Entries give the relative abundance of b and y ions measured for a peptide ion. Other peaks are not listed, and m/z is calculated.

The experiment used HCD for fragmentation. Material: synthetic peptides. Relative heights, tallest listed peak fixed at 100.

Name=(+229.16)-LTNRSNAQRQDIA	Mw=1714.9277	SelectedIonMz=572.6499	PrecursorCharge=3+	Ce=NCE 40
#mz	intensity (%)	Ion
203.139	15.0	y2
343.254	60.0	b1
357.727	55.0	b4^2
401.243	10.0	b5^2
444.302	50.0	b2
458.264	55.0	b6^2
493.783	50.0	b7^2
557.812	100.0	b8^2
579.802	10.0	y10^2
602.326	15.0	y5
635.862	25.0	b9^2
687.348	30.0	y12^2
730.384	20.0	y6
757.405	15.0	b11^2
801.421	30.0	y7
915.464	30.0	y8
1002.496	45.0	y9
END

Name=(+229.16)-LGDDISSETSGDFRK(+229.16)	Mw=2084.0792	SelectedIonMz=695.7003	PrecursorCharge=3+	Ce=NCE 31
#mz	intensity (%)	Ion
340.226	100.0	y3^2
343.254	7.7	b1
376.276	11.5	y1
515.303	15.4	b3
520.290	19.2	y7^2
630.330	23.1	b4
671.844	3.8	y10^2
679.445	3.8	y3
728.386	26.9	y11^2
743.414	7.7	b5
785.899	19.2	y12^2
830.446	3.8	b6
871.923	11.5	y14^2
1046.520	3.8	b8
1406.648	7.7	b12
END

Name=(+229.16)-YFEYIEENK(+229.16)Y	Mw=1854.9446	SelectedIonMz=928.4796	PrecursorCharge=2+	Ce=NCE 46
#mz	intensity (%)	Ion
393.234	86.0	b1
539.339	12.0	y2
540.302	46.0	b2
653.382	9.0	y3
669.345	100.0	b3
782.425	4.0	y4
832.408	36.0	b4
911.467	5.0	y5
945.492	8.0	b5
1024.551	3.0	y6
1074.535	6.0	b6
END

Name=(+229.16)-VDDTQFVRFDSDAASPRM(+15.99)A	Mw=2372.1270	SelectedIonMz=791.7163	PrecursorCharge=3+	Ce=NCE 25
#mz	intensity (%)	Ion
559.292	11.1	b3
719.350	5.6	y7
726.870	11.1	b10^2
770.386	100.0	b11^2
827.899	11.1	b12^2
END

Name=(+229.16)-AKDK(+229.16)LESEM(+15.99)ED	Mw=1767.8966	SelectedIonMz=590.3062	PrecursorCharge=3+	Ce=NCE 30
#mz	intensity (%)	Ion
134.045	9.0	y1
263.087	10.0	y2
410.123	19.0	y3
429.302	5.0	b2
451.297	18.0	b4^2
507.839	36.0	b5^2
544.329	9.0	b3
572.361	100.0	b6^2
615.877	33.0	b7^2
680.398	76.0	b8^2
753.916	28.0	b9^2
END

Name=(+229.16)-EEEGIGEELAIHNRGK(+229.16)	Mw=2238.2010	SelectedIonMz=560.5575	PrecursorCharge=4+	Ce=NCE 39
#mz	intensity (%)	Ion
280.838	4.0	y5^3
295.203	2.0	y3^2
318.533	2.0	y6^3
342.212	3.0	y7^3
352.224	8.0	y4^2
359.213	10.0	b1
376.276	8.0	y1
379.907	2.0	y8^3
420.754	36.0	y5^2
433.297	10.0	y2
477.296	36.0	y6^2
484.942	2.0	y11^3
488.255	22.0	b2
512.814	78.0	y7^2
569.356	57.0	y8^2
617.298	21.0	b3
633.878	44.0	y9^2
674.319	100.0	b4
698.399	14.0	y10^2
703.441	2.0	y4
726.910	54.0	y11^2
787.404	17.0	b5
840.500	3.0	y5
844.425	14.0	b6
973.468	6.0	b7
1102.510	4.0	b8
END

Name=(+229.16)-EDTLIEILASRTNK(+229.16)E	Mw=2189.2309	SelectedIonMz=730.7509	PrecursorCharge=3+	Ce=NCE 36
#mz	intensity (%)	Ion
148.060	10.3	y1
359.213	28.2	b1
474.240	87.2	b2
482.275	7.7	y6^2
505.318	17.9	y2
517.793	10.3	y7^2
574.335	10.3	y8^2
575.287	25.6	b3
619.361	20.5	y3
630.877	76.9	y9^2
688.371	84.6	b4
695.399	12.8	y10^2
720.409	43.6	y4
735.922	15.4	b11^2
751.941	20.5	y11^2
801.456	53.9	b5
808.483	15.4	y12^2
859.006	87.2	y13^2
916.520	30.8	y14^2
930.498	100.0	b6
963.542	7.7	y6
1034.579	12.8	y7
1043.582	35.9	b7
1147.663	10.3	y8
1156.666	10.3	b8
END

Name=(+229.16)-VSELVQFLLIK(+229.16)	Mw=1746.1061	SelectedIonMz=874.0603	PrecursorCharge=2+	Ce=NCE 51
#mz	intensity (%)	Ion
329.239	43.0	b1
376.276	24.0	y1
416.271	38.0	b2
489.360	9.0	y2
545.313	100.0	b3
602.444	4.0	y3
658.397	54.0	b4
715.528	1.0	y4
757.466	21.0	b5
885.524	13.0	b6
1032.593	2.0	b7
END

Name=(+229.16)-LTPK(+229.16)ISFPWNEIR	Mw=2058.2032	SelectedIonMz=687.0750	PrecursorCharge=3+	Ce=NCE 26
#mz	intensity (%)	Ion
175.119	21.0	y1
288.203	72.0	y2
343.254	13.0	b1
407.714	4.0	y6^2
444.302	11.0	b2
449.810	6.0	b4^2
506.352	17.0	b5^2
549.868	15.0	b6^2
623.402	31.0	b7^2
671.929	3.0	b8^2
764.968	7.0	b9^2
808.462	21.0	y11^2
814.421	15.0	y6
821.990	6.0	b10^2
858.985	21.0	y12^2
886.511	100.0	b11^2
943.053	21.0	b12^2
1048.521	6.0	y8
END

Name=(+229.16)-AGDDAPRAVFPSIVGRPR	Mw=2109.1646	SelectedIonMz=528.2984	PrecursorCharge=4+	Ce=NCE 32
#mz	intensity (%)	Ion
120.081	2.0	imm(F)
175.119	2.0	y1
272.172	2.0	y2
292.685	4.0	y5^2
349.227	2.0	y6^2
441.269	5.0	y8^2
456.740	2.0	b7^2
473.256	21.0	b3
484.625	3.0	y13^3
485.294	9.0	y4
492.259	1.0	b8^2
508.304	100.0	y14^3
514.804	3.0	y9^2
541.793	7.0	b9^2
546.646	43.0	y15^3
564.338	2.0	y10^2
584.363	7.0	y5
588.283	40.0	b4
599.856	6.0	y11^2
603.995	2.0	y17^3
613.674	1.0	b16^3
615.327	16.0	b10^2
646.025	3.0	b17^3
659.320	4.0	b5
707.370	13.0	b12^2
763.912	5.0	b13^2
END

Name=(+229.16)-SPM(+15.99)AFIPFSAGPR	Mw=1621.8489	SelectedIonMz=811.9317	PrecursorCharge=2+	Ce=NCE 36
#mz	intensity (%)	Ion
175.119	7.2	y1
272.172	4.8	y2
317.202	100.0	b1
329.193	4.8	y3
400.230	7.2	y4
414.255	1.2	b2
487.262	3.6	y5
561.290	2.4	b3
632.328	6.0	b4
634.331	2.4	y6
653.834	3.6	y12^2
731.383	63.9	y7
844.468	16.9	y8
892.480	16.9	b6
989.533	2.4	b7
991.536	19.3	y9
1062.573	30.1	y10
1136.601	2.4	b8
1209.609	1.2	y11
1223.633	1.2	b9
1294.670	2.4	b10
1306.661	13.3	y12
1351.692	1.2	b11
1448.745	1.2	b12
END

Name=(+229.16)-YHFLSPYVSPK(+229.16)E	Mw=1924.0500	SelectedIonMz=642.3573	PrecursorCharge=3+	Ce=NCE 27
#mz	intensity (%)	Ion
265.650	2.0	b2^2
301.689	13.0	y3^2
339.184	10.0	b3^2
345.205	9.0	y4^2
393.234	1.0	b1
395.726	8.0	b4^2
439.242	30.0	b5^2
487.768	10.0	b6^2
505.318	6.0	y2
524.797	37.0	y7^2
530.292	15.0	b2
568.313	10.0	y8^2
569.300	44.0	b7^2
602.371	73.0	y3
618.834	19.0	b8^2
662.350	17.0	b9^2
677.361	17.0	b3
689.403	100.0	y4
788.472	39.0	y5
790.445	36.0	b4
877.477	70.0	b5
951.535	15.0	y6
1048.588	30.0	y7
1135.620	12.0	y8
1137.593	8.0	b7
1236.661	7.0	b8
1323.693	2.0	b9
END

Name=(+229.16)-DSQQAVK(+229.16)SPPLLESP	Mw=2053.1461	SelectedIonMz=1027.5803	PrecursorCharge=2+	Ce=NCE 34
#mz	intensity (%)	Ion
116.071	13.0	y1
203.103	15.0	y2
345.197	29.0	b1
432.229	9.0	b2
560.288	14.0	b3
608.359	53.0	b7^2
651.875	100.0	b8^2
655.366	6.0	y6
688.346	19.0	b4
700.401	20.0	b9^2
748.927	14.0	b10^2
752.419	42.0	y7
759.383	28.0	b5
805.469	94.0	b11^2
839.451	2.0	y8
858.452	26.0	b6
862.011	60.0	b12^2
926.533	80.0	b13^2
970.049	46.0	b14^2
1196.709	5.0	y9
1215.710	18.0	b7
1295.777	2.0	y10
1302.742	24.0	b8
1366.814	2.0	y11
1609.931	2.0	b11
1709.964	1.0	y14
END

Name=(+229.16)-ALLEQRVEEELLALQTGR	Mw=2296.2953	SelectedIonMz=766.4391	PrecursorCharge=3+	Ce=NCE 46
#mz	intensity (%)	Ion
175.119	50.0	y1
232.140	15.0	y2
301.207	60.0	b1
333.188	18.0	y3
414.291	77.0	b2
461.247	11.0	y4
470.793	13.0	b6^2
527.375	62.0	b3
574.331	16.0	y5
584.848	9.0	b8^2
645.368	29.0	y6
649.369	19.0	b9^2
656.418	50.0	b4
713.891	100.0	b10^2
758.452	21.0	y7
770.433	48.0	b11^2
784.477	13.0	b5
821.450	10.0	y14^2
826.975	18.0	b12^2
862.493	8.0	b13^2
871.536	18.0	y8
1000.579	13.0	y9
1129.621	10.0	y10
1258.664	10.0	y11
1357.732	11.0	y12
END